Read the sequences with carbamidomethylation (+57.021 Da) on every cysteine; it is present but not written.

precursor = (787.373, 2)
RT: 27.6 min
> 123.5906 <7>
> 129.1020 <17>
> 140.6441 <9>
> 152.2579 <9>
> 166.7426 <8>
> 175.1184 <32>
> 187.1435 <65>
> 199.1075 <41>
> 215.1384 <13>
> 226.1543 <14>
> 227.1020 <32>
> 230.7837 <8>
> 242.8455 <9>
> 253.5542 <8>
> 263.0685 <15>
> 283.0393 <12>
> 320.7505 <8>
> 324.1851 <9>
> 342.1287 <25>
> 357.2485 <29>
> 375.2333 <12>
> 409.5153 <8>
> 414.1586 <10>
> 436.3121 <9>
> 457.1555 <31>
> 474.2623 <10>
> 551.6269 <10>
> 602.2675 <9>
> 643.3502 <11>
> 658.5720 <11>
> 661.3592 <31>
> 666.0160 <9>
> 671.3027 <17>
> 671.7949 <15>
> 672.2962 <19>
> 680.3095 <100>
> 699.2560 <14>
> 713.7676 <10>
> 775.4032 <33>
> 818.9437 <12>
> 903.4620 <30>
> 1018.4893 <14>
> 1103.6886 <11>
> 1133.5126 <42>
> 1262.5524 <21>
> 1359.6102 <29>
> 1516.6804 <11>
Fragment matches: y1 at 175.12, a2 at 187.14, internal PE-CO at 199.11, b2 at 215.14, internal PE at 227.10, internal PED at 342.13, y3 at 375.23, internal PEDD at 457.16, y6-H2O at 643.35, y6 at 661.36, y12-H2O++ at 671.30, y12-NH3++ at 671.79, y12-NH3++ isotope at 672.30, y12++ at 680.31, internal PEDDQN at 699.26, y7 at 775.40, y8 at 903.46, y9 at 1018.49, y10 at 1133.51, y11 at 1262.55, y12 at 1359.61
Peptide call: TLPEDDQNGTQTVR (confidence 99%)
Mods: none | Formula: C63H104N20O27 | Bonds covered: 9 of 13 | Organism: Sparus aurata

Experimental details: The sample analysed here came from Sparus aurata. Recorded for this sample: material: liver; trial: net handling; time: 45 days. Proteolysis was carried out with trypsin. Run on Q Exactive.